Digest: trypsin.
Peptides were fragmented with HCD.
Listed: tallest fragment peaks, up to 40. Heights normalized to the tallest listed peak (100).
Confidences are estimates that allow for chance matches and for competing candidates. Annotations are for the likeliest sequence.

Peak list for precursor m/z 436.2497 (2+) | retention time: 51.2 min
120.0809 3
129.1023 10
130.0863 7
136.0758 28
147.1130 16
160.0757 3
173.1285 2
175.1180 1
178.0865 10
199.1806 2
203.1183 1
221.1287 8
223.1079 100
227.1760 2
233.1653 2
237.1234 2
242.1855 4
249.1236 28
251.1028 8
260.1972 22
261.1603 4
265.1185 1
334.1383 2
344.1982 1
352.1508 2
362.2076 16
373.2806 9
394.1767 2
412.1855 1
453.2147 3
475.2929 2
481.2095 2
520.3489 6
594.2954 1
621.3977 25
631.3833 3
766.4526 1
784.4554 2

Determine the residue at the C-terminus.
K (lysine).

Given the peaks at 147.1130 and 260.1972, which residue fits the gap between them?
Observed 113.0842, residue mass 113.0841, matched to leucine or isoleucine (L/I).

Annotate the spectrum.
y1 at 147.1130; y2 at 260.1972; y3 at 373.2806; y4 at 520.3489; y5 at 621.3977; y6 at 784.4554; b2 at 251.1028; b3 at 352.1508; y1-H2O at 129.1023; y1-NH3 at 130.0863; y2-H2O at 242.1855; y6-H2O at 766.4526; b3-H2O at 334.1383; b4-H2O at 481.2095; b5-H2O at 594.2954; a2 at 223.1079; IL-CO internal at 199.1806; TF-CO internal at 221.1287; IL internal at 227.1760; FI-CO internal at 233.1653; YT-CO internal at 237.1234; TF internal at 249.1236; FI internal at 261.1603; YT internal at 265.1185; TFI-H2O internal at 344.1982; TFI internal at 362.2076; YTF-H2O internal at 394.1767; YTF internal at 412.1855; TFIL internal at 475.2929; imm(F) at 120.0809; imm(Y) at 136.0758

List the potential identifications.
SYTFILK (very high, 99%)

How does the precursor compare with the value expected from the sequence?
A theoretical m/z of 436.2498 puts the error at -0.3 ppm.